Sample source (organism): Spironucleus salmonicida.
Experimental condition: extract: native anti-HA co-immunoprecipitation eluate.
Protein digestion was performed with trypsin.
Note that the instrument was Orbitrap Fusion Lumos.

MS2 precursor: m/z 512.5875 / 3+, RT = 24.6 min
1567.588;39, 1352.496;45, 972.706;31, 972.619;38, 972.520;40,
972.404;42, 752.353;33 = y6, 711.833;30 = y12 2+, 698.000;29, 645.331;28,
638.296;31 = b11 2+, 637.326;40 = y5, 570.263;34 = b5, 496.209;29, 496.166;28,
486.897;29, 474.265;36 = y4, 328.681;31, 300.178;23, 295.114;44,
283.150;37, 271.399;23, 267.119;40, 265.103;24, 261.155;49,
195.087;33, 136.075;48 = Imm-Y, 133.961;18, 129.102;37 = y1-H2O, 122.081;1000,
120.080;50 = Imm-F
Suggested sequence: LFGHDLTDYNVNK - 0.99
Mods: none | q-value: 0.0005 | Protein match: WD40 repeat protein (SS50377_12331, V6LV98) | Protein positions: 771-783 | Neutral mass: 1534.741 Da | Order taken from the database: F2-D5, L6-T7, N10-V11, N12-K13